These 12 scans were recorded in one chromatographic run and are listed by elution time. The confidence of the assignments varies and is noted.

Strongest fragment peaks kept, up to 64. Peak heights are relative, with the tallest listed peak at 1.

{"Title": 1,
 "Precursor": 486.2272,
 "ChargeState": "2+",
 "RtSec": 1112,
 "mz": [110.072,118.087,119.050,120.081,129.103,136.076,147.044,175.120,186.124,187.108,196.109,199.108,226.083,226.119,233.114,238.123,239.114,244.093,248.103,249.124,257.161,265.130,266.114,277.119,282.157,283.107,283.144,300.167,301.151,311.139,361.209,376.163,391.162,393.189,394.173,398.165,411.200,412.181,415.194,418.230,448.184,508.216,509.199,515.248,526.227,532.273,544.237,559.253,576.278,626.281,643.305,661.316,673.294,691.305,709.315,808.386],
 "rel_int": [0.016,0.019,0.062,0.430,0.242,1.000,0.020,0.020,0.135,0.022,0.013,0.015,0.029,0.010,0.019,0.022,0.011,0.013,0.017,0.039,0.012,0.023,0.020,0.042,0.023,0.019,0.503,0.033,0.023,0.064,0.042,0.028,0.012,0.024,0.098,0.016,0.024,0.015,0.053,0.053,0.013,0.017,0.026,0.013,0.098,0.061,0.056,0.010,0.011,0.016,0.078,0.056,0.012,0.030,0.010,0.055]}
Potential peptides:
1. YFENGKDV | very strong
What each peak is: 118.087 [y(1)+] | 233.114 [y(2)+] | 361.209 [y(3)+] | 418.230 [y(4)+] | 532.273 [y(5)+] | 661.316 [y(6)+] | 808.386 [y(7)+] | 311.139 [b(2)+] | 515.248 [y(5)-NH3+] | 643.305 [y(6)-H2O+] | 283.144 [a(2)+] | 186.124 [GK internal] | 226.083 [EN-H2O internal] | 244.093 [EN internal] | 249.124 [FE-CO internal] | 277.119 [FE internal] | 300.167 [NGK internal] | 301.151 [GKD internal] | 391.162 [FEN internal] | 415.194 [NGKD internal] | 448.184 [FENG internal] | 120.081 [F immonium] | 136.076 [Y immonium]

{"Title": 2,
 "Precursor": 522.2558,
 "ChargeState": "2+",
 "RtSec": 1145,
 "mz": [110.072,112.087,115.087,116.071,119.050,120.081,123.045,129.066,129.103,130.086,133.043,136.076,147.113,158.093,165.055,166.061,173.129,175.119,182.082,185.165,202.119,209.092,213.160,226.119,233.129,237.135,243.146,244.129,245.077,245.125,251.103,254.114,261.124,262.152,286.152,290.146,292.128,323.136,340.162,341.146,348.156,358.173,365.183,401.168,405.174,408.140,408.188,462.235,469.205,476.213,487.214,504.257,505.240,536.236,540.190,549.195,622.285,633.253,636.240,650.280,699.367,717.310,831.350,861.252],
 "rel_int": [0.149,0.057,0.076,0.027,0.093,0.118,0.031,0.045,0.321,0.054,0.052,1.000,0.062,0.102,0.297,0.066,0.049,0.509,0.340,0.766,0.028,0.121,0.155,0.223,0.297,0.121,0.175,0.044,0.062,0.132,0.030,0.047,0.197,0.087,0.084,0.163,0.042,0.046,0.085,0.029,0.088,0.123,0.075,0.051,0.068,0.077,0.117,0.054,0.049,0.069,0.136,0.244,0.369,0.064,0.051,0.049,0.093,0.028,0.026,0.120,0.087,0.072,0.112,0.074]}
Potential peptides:
1. VINKDEYY | moderate
What each peak is: 182.082 [y(1)+] | 717.310 [y(5)+] | 831.350 [y(6)+] | 213.160 [b(2)+] | 699.367 [b(6)+] | 185.165 [a(2)+] | 358.173 [NKD internal] | 408.140 [DEY internal] | 487.214 [NKDE internal] | 536.236 [KDEY internal] | 136.076 [Y immonium]

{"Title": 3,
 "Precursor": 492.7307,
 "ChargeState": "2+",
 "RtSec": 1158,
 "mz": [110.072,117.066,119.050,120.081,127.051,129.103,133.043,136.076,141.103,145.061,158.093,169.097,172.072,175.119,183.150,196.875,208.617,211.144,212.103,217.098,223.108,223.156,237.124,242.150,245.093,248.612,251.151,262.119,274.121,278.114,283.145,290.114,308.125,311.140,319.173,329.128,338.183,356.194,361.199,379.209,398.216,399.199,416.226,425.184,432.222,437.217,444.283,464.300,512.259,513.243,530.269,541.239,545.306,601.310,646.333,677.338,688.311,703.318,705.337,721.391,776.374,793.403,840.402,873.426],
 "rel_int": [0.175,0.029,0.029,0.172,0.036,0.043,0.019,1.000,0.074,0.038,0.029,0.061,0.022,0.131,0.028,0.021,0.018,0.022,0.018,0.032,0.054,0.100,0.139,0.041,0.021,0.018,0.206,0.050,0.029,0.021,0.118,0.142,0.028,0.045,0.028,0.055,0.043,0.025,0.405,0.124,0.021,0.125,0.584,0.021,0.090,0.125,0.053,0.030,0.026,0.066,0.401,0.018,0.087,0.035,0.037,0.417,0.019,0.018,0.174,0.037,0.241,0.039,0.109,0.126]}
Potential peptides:
1. GSYFNPGSR | very strong
What each peak is: 175.119 [y(1)+] | 319.173 [y(3)+] | 416.226 [y(4)+] | 208.617 [y(4)++] | 530.269 [y(5)+] | 677.338 [y(6)+] | 840.402 [y(7)+] | 145.061 [b(2)+] | 308.125 [b(3)+] | 158.093 [y(1)-NH3+] | 398.216 [y(4)-H2O+] | 399.199 [y(4)-NH3+] | 512.259 [y(5)-H2O+] | 513.243 [y(5)-NH3+] | 127.051 [b(2)-H2O+] | 290.114 [b(3)-H2O+] | 117.066 [a(2)+] | 212.103 [NP internal] | 262.119 [FN internal] | 283.145 [YF-CO internal] | 311.140 [YF internal] | 425.184 [YFN internal] | 120.081 [F immonium] | 136.076 [Y immonium]

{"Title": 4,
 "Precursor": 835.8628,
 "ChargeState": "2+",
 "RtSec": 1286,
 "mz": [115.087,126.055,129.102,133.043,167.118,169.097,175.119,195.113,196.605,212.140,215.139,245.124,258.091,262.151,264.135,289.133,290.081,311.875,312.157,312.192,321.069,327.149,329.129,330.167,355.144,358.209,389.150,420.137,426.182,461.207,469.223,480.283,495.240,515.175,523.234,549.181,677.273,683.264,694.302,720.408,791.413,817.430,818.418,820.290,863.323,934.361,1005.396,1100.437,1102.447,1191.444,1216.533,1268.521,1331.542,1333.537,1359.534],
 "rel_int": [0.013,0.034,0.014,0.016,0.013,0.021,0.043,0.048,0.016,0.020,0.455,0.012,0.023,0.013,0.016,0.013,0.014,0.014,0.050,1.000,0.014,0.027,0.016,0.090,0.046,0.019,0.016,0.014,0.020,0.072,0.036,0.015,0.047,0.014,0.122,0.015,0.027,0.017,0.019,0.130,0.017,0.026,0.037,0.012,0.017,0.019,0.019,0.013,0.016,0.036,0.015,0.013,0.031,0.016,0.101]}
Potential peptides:
1. KC(cam)C(cam)VEC(cam)PPC(cam)PAPPV | strong
What each peak is: 215.139 [y(2)+] | 312.192 [y(3)+] | 480.283 [y(5)+] | 289.133 [b(2)+] | 677.273 [b(5)+] | 934.361 [b(7)+] | 1191.444 [b(9)+] | 1359.534 [b(11)+] | 1331.542 [a(11)+] | 167.118 [PP-CO internal] | 169.097 [PA internal] | 195.113 [PP internal] | 258.091 [C(cam)P internal] | 290.081 [EC(cam) internal] | 321.069 [C(cam)C(cam) internal] | 329.129 [C(cam)PA internal] | 355.144 [C(cam)PP internal] | 389.150 [C(cam)VE internal] | 420.137 [C(cam)C(cam)V internal] | 426.182 [PC(cam)PA internal] | 515.175 [C(cam)PPC(cam) internal] | 523.234 [PPC(cam)PA internal] | 549.181 [C(cam)C(cam)VE internal] | 133.043 [C(cam) immonium]

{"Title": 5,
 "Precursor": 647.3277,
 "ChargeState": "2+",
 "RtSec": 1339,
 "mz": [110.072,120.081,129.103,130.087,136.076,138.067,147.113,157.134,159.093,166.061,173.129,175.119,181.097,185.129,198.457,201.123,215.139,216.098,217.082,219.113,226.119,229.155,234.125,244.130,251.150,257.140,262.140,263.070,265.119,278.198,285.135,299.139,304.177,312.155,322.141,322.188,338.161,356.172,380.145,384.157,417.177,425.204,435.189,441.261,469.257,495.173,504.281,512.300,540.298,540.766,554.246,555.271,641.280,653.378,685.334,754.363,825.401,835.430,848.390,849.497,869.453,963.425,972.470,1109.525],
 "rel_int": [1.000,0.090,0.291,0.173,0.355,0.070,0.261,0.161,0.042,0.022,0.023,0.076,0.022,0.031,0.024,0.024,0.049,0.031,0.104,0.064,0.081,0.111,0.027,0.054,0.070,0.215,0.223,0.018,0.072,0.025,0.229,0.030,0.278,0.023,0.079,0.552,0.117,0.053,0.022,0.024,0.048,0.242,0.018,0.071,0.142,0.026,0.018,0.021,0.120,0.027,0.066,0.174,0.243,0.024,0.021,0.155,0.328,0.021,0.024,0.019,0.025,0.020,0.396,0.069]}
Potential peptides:
1. ALHFAISEYN(deam)K | very strong
What each peak is: 147.113 [y(1)+] | 262.140 [y(2)+] | 425.204 [y(3)+] | 554.246 [y(4)+] | 641.280 [y(5)+] | 754.363 [y(6)+] | 825.401 [y(7)+] | 972.470 [y(8)+] | 1109.525 [y(9)+] | 555.271 [y(9)++] | 185.129 [b(2)+] | 322.188 [b(3)+] | 469.257 [b(4)+] | 540.298 [b(5)+] | 653.378 [b(6)+] | 869.453 [b(8)+] | 129.103 [y(1)-H2O+] | 130.087 [y(1)-NH3+] | 244.130 [y(2)-H2O+] | 304.177 [b(3)-H2O+] | 157.134 [a(2)+] | 441.261 [a(4)+] | 512.300 [a(5)+] | 173.129 [IS-CO internal] | 201.123 [IS internal] | 217.082 [SE internal] | 219.113 [FA internal] | 251.150 [LH internal] | 257.140 [HF-CO internal] | 285.135 [HF internal] | 356.172 [HFA internal] | 380.145 [SEY internal] | 495.173 [SEYN(deam) internal] | 110.072 [H immonium] | 120.081 [F immonium] | 136.076 [Y immonium]

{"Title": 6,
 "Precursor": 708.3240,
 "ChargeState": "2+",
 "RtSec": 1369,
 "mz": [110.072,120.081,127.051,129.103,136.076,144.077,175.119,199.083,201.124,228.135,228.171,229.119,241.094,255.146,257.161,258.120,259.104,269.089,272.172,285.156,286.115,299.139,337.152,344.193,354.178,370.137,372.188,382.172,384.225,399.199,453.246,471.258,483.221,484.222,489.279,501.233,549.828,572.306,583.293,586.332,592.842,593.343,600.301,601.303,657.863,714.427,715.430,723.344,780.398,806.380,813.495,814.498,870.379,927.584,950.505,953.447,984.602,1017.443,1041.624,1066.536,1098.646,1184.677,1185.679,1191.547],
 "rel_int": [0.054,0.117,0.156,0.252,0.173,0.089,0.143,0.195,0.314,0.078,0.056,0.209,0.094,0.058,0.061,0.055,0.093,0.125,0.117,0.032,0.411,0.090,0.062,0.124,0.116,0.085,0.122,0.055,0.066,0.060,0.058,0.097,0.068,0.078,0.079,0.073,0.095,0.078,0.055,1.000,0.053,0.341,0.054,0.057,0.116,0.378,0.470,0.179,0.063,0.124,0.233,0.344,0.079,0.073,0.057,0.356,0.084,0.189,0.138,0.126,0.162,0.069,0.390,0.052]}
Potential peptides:
1. (cam)-NNIFM(ox)SNSYPR | weak
What each peak is: 175.119 [y(1)+] | 272.172 [y(2)+] | 723.344 [y(6)+] | 870.379 [y(7)+] | 1017.443 [y(8)+] | 286.115 [b(2)+] | 399.199 [b(3)+] | 255.146 [y(2)-NH3+] | 806.380 [y(7)-CH4SO+] | 953.447 [y(8)-CH4SO+] | 1066.536 [y(9)-CH4SO+] | 269.089 [b(2)-NH3+] | 382.172 [b(3)-NH3+] | 144.077 [a(1)+] | 258.120 [a(2)+] | 120.081 [F immonium] | 136.076 [Y immonium]

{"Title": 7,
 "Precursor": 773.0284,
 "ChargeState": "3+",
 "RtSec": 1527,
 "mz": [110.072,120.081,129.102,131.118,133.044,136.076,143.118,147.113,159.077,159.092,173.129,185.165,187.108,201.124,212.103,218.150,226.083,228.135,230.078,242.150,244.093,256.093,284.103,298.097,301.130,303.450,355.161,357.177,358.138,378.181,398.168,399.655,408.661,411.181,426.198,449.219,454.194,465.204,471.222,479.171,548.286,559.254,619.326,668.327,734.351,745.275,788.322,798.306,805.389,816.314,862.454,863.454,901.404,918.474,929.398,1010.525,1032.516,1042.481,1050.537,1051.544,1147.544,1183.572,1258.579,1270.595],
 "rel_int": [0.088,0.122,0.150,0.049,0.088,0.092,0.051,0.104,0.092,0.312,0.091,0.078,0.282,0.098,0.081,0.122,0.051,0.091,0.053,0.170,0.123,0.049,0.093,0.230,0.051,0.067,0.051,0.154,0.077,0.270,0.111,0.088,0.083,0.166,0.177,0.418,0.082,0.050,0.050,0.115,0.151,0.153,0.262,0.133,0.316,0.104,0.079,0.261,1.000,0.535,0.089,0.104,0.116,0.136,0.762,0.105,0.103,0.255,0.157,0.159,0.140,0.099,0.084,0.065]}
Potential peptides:
1. C(cam)HLSC(cam)SALLQDNIADAVAC(cam)AK | very strong
What each peak is: 147.113 [y(1)+] | 218.150 [y(2)+] | 378.181 [y(3)+] | 449.219 [y(4)+] | 548.286 [y(5)+] | 619.326 [y(6)+] | 734.351 [y(7)+] | 805.389 [y(8)+] | 918.474 [y(9)+] | 1032.516 [y(10)+] | 1147.544 [y(11)+] | 298.097 [b(2)+] | 411.181 [b(3)+] | 745.275 [b(6)+] | 816.314 [b(7)+] | 408.661 [b(7)++] | 929.398 [b(8)+] | 465.204 [b(8)++] | 1042.481 [b(9)+] | 129.102 [y(1)-H2O+] | 201.124 [y(2)-NH3+] | 1258.579 [y(12)-NH3+] | 798.306 [b(7)-H2O+] | 399.655 [b(7)-H2O++] | 133.044 [a(1)+] | 788.322 [a(7)+] | 901.404 [a(8)+] | 159.077 [SA internal] | 228.135 [NI internal] | 230.078 [DN internal] | 242.150 [LQ internal] | 244.093 [QD internal] | 357.177 [LQD internal] | 358.138 [QDN internal] | 471.222 [LQDN internal] | 110.072 [H immonium]

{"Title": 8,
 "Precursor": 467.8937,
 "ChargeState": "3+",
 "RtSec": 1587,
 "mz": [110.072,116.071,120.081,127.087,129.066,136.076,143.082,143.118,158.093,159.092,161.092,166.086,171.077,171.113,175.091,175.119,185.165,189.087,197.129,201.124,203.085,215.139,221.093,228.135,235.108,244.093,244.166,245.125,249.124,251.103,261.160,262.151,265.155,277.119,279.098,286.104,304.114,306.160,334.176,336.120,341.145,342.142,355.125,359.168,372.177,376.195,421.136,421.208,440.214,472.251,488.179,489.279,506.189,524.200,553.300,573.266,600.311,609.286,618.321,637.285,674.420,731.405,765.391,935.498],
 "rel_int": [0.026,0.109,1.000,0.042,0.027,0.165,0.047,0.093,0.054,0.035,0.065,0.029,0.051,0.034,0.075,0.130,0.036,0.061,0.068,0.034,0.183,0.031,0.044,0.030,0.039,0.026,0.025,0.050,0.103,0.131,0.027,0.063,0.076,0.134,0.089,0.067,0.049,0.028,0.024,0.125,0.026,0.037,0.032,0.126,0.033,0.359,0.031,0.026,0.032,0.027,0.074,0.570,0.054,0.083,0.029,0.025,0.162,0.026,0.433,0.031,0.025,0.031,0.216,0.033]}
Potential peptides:
1. STDYGIFQ(deam)INSR | very strong
What each peak is: 175.119 [y(1)+] | 262.151 [y(2)+] | 376.195 [y(3)+] | 489.279 [y(4)+] | 618.321 [y(5)+] | 765.391 [y(6)+] | 935.498 [y(8)+] | 189.087 [b(2)+] | 304.114 [b(3)+] | 524.200 [b(5)+] | 637.285 [b(6)+] | 158.093 [y(1)-NH3+] | 245.125 [y(2)-NH3+] | 359.168 [y(3)-NH3+] | 472.251 [y(4)-NH3+] | 600.311 [y(5)-H2O+] | 171.077 [b(2)-H2O+] | 286.104 [b(3)-H2O+] | 506.189 [b(5)-H2O+] | 161.092 [a(2)+] | 609.286 [a(6)+] | 143.118 [GI-CO internal] | 171.113 [GI internal] | 221.093 [YG internal] | 228.135 [IN internal] | 249.124 [FQ(deam)-CO internal] | 251.103 [DY-CO internal] | 261.160 [IF internal] | 277.119 [FQ(deam) internal] | 279.098 [DY internal] | 334.176 [YGI internal] | 336.120 [DYG internal] | 120.081 [F immonium] | 136.076 [Y immonium]

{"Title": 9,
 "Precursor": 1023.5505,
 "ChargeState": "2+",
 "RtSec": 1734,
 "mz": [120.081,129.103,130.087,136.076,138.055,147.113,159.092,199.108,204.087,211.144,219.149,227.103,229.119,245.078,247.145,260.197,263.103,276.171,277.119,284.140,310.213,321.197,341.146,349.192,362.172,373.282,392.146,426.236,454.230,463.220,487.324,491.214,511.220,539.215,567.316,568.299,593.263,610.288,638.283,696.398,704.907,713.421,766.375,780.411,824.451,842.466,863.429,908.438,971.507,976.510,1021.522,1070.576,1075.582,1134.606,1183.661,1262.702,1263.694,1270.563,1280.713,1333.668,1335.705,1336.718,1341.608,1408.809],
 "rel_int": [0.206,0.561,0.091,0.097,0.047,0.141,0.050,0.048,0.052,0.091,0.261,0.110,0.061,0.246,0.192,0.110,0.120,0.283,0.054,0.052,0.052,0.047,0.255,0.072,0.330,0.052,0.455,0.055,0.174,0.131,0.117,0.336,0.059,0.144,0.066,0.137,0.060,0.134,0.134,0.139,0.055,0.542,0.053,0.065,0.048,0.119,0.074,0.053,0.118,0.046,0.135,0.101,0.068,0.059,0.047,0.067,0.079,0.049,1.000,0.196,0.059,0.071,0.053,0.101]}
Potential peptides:
1. VFDEFKPLVEEPQ(deam)NLIK | moderate
2. VFDEFKPLVEEPQN(deam)LIK | very weak
What each peak is under the best match: 147.113 [y(1)+] | 260.197 [y(2)+] | 373.282 [y(3)+] | 487.324 [y(4)+] | 713.421 [y(6)+] | 842.466 [y(7)+] | 971.507 [y(8)+] | 1070.576 [y(9)+] | 1183.661 [y(10)+] | 1280.713 [y(11)+] | 1408.809 [y(12)+] | 704.907 [y(12)++] | 247.145 [b(2)+] | 362.172 [b(3)+] | 491.214 [b(4)+] | 638.283 [b(5)+] | 766.375 [b(6)+] | 863.429 [b(7)+] | 976.510 [b(8)+] | 1075.582 [b(9)+] | 1333.668 [b(11)+] | 129.103 [y(1)-H2O+] | 130.087 [y(1)-NH3+] | 696.398 [y(6)-NH3+] | 824.451 [y(7)-H2O+] | 1262.702 [y(11)-H2O+] | 1263.694 [y(11)-NH3+] | 219.149 [a(2)+] | 463.220 [a(4)+] | 610.288 [a(5)+] | 199.108 [EP-CO internal] | 211.144 [PL internal] | 227.103 [EP internal] | 229.119 [VE internal] | 245.078 [DE internal] | 263.103 [FD internal] | 276.171 [FK internal] | 277.119 [EF internal] | 310.213 [PLV internal] | 341.146 [PQ(deam)N internal] | 392.146 [FDE internal] | 454.230 [PQ(deam)NL internal] | 539.215 [FDEF internal] | 567.316 [PQ(deam)NLI internal] | 568.299 [PLVEE internal] | 120.081 [F immonium]

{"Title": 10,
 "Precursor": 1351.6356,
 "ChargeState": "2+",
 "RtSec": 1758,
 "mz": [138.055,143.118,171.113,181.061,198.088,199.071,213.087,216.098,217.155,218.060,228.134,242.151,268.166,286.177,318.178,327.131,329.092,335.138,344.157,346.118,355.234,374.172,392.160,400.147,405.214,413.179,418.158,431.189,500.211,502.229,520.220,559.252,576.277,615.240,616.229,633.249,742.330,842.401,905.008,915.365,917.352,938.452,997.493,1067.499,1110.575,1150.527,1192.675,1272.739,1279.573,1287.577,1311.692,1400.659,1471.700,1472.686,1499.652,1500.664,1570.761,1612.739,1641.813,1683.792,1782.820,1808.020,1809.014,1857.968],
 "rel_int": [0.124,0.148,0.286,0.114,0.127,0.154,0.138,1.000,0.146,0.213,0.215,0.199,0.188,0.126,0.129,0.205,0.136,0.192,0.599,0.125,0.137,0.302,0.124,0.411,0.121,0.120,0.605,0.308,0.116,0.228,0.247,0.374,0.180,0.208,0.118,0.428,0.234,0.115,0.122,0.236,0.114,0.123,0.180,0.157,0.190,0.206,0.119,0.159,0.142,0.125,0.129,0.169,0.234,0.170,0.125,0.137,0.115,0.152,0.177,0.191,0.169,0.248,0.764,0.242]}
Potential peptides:
1. SQQSSDPDPNC(cam)VDRPVEGYLAVAVV | strong
What each peak is: 217.155 [y(2)+] | 1272.739 [y(12)+] | 1857.968 [y(17)+] | 216.098 [b(2)+] | 344.157 [b(3)+] | 431.189 [b(4)+] | 633.249 [b(6)+] | 198.088 [b(2)-H2O+] | 199.071 [b(2)-NH3+] | 327.131 [b(3)-NH3+] | 413.179 [b(4)-H2O+] | 500.211 [b(5)-H2O+] | 615.240 [b(6)-H2O+] | 616.229 [b(6)-NH3+] | 242.151 [AVA internal] | 355.234 [LAVA internal] | 405.214 [GYLA internal] | 418.158 [QSSD internal] | 742.330 [PNC(cam)VDR internal]

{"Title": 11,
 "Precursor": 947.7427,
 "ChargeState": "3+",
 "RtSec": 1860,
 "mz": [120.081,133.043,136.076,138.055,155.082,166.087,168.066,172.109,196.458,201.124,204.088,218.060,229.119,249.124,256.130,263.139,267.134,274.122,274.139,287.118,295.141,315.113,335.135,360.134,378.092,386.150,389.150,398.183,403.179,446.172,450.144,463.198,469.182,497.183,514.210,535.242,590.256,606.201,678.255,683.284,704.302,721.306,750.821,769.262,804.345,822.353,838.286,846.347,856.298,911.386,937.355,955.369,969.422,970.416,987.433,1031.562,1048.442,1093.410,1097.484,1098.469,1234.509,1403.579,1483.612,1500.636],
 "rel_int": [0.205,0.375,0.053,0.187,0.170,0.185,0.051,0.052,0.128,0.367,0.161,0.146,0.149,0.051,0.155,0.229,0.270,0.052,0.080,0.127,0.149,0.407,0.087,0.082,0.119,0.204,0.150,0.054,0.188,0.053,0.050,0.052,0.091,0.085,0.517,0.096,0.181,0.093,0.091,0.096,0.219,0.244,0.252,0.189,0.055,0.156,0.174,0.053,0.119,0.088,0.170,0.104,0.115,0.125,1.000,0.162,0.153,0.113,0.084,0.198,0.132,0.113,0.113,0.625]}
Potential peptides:
1. DLC(cam)GC(cam)YSVSSVLPGC(cam)AQPWNHGETF | very strong
What each peak is: 166.087 [y(1)+] | 267.134 [y(2)+] | 590.256 [y(5)+] | 704.302 [y(6)+] | 987.433 [y(8)+] | 1403.579 [y(12)+] | 1500.636 [y(13)+] | 750.821 [y(13)++] | 229.119 [b(2)+] | 389.150 [b(3)+] | 446.172 [b(4)+] | 606.201 [b(5)+] | 769.262 [b(6)+] | 856.298 [b(7)+] | 955.369 [b(8)+] | 249.124 [y(2)-H2O+] | 969.422 [y(8)-H2O+] | 970.416 [y(8)-NH3+] | 1097.484 [y(9)-H2O+] | 1098.469 [y(9)-NH3+] | 1483.612 [y(13)-NH3+] | 838.286 [b(7)-H2O+] | 937.355 [b(8)-H2O+] | 201.124 [a(2)+] | 155.082 [PG internal] | 218.060 [C(cam)G internal] | 256.130 [SVS-H2O internal] | 274.122 [LC(cam) internal] | 274.139 [SVS internal] | 315.113 [PGC(cam) internal] | 360.134 [C(cam)AQ internal] | 378.092 [C(cam)GC(cam) internal] | 386.150 [PGC(cam)A internal] | 398.183 [PWN internal] | 514.210 [PGC(cam)AQ internal] | 535.242 [PWNH internal] | 721.306 [PWNHGE internal] | 120.081 [F immonium] | 133.043 [C(cam) immonium] | 136.076 [Y immonium]

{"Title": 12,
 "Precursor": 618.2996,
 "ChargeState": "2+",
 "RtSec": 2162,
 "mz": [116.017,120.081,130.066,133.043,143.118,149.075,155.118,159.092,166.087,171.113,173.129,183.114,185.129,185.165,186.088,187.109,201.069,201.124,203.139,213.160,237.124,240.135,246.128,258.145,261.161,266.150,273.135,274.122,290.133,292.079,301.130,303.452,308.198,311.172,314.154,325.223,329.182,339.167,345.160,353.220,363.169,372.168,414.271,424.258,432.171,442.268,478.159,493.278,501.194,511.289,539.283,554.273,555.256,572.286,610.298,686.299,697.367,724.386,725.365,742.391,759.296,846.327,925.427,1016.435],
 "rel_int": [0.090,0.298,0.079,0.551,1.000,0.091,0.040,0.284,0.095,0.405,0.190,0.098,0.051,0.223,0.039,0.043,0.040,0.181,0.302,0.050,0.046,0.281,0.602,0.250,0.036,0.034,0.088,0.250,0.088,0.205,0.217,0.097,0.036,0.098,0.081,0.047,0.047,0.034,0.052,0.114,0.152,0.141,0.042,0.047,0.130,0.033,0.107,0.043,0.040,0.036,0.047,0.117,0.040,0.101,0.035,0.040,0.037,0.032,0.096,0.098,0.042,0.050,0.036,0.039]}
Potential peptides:
1. GISLANWMC(cam)LA | very strong
What each peak is: 203.139 [y(2)+] | 363.169 [y(3)+] | 171.113 [b(2)+] | 258.145 [b(3)+] | 442.268 [b(5)+] | 742.391 [b(7)+] | 185.129 [y(2)-H2O+] | 345.160 [y(3)-H2O+] | 240.135 [b(3)-H2O+] | 353.220 [b(4)-H2O+] | 424.258 [b(5)-H2O+] | 539.283 [b(6)-NH3+] | 724.386 [b(7)-H2O+] | 725.365 [b(7)-NH3+] | 1016.435 [b(9)-NH3+] | 143.118 [a(2)+] | 414.271 [a(5)+] | 372.168 [ANW internal] | 432.171 [NWM internal] | 478.159 [WMC(cam) internal] | 133.043 [C(cam) immonium] | 159.092 [W immonium]

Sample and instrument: The sample analysed here came from Homo sapiens. Conditions of this sample: material: sputum. Cleaved with trypsin. Acquisition instrument: Q Exactive HF.